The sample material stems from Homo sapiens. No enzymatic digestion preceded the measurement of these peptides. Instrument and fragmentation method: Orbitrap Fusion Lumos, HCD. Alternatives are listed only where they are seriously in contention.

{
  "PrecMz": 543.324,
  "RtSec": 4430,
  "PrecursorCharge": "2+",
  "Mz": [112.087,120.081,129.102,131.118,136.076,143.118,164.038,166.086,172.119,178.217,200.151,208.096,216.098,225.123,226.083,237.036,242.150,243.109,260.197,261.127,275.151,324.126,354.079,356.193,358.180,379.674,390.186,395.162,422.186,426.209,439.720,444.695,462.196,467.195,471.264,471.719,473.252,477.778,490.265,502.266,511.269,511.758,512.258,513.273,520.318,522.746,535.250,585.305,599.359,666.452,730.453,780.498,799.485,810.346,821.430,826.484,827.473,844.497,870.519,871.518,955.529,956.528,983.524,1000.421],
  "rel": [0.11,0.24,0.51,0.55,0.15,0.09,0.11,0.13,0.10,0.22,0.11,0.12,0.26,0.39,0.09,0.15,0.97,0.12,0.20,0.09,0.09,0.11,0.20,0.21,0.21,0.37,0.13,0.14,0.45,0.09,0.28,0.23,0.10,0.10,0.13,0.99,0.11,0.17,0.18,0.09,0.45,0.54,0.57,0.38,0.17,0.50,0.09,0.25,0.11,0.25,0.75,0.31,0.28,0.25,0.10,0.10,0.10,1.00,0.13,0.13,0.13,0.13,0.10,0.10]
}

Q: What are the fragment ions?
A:
ion	m/z
y2	260.197
y4	520.318
y6	730.453
y7	844.497
b2	242.150
b3	356.193
b8²⁺	477.778
y6-CH4SO	666.452
y7-CH4SO	780.498
y7-NH3	827.473
y8-NH3	955.529
b2-NH3	225.123
PLM[Oxidation] internal	358.180
PLM[Oxidation]I internal	471.264
PLM[Oxidation]IK internal	599.359
y8-NH3 iso1	956.528

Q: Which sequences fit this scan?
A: LQNPLM[Oxidation]IKI (almost certain, 99%)

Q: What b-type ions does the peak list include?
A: b2, b3 and b8.

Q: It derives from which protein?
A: Alpha-N-acetylgalactosaminidase (NAGA, P17050), residues 297 to 305.

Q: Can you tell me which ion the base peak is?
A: The signal at m/z 844.497 corresponds to y7, namely the last 7 residues (NPLMIKI), charge 1+.